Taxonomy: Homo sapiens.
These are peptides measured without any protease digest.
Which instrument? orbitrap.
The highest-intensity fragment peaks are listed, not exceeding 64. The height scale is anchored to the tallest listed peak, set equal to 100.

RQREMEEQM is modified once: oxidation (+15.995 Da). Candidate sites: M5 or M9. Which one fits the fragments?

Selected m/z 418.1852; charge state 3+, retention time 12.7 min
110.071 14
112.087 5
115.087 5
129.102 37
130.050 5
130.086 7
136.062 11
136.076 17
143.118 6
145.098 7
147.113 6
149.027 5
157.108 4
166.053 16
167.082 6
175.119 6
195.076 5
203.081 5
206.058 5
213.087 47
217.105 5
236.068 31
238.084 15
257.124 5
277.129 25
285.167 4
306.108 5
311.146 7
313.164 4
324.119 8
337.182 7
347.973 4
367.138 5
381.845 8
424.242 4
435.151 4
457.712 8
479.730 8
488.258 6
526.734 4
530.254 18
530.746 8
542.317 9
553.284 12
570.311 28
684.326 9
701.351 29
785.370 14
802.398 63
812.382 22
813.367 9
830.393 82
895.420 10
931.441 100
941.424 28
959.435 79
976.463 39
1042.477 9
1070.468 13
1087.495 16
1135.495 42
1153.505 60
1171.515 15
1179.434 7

Agreement with b5 at 701.351, b6 at 830.393 and b7 at 959.435 is found for M9 but not for M5. The answer is M9, corresponding to RQREMEEQM(+15.99).

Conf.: 0.99
Annotated peaks: 112.087 = R-NH3 immonium, 166.053 = y1, 285.167 = b2, 424.242 = b3-NH3, 542.317 = a4, 553.284 = b4-NH3, 570.311 = b4, 684.326 = b5-NH3, 701.351 = b5, 802.398 = a6, 812.382 = b6-H2O, 813.367 = b6-NH3, 830.393 = b6, 931.441 = a7, 941.424 = b7-H2O, 959.435 = b7, 1070.468 = b8-NH3, 1087.495 = b8